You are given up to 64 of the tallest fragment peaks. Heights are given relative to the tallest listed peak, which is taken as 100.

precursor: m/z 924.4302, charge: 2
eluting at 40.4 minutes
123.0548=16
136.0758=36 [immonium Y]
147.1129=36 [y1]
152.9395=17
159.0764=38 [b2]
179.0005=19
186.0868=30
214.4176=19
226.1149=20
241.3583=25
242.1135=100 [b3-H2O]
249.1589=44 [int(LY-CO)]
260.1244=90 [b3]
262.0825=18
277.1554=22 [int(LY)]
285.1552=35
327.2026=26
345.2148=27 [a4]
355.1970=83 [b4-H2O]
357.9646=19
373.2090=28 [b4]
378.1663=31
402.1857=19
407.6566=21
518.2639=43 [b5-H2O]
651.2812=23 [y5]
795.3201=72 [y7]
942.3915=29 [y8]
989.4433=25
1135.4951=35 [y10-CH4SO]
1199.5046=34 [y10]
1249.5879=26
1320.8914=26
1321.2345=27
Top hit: TGTLYIEQFGSNM(ox)NEK
Chance of being right: 0.99
Mods: oxidation on M13
Formula: C79H122N20O29S
Calculated monoisotopic mass: 1846.8407 Da
Precursor error: +2.8 ppm
Share of listed intensity explained: 64%
Cleavages seen: 8 of 15
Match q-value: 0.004
Source protein: Heat shock protein 101 (PF3D7_1116800, Q8IIJ8)
Residues: 185-200
Measured neutral mass: 1846.846 Da

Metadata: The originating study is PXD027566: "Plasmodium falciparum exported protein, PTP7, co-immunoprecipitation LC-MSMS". The biological material was derived from Plasmodium falciparum 3D7. Sample conditions: material: infected red blood cells, mid-trophozoite stage; genotype: PTP7-GFP endogenous tag; treatment: GFP-Trap pull-down of PTP7-GFP; time: mid-trophozoite stage; medium: RPMI 1640 with human serum and AlbuMAX II, human red blood cells; extract: co-immunoprecipitation eluate (GFP-Trap). The proteins underwent trypsin digestion. The experiment used Q Exactive HF as its mass spectrometer.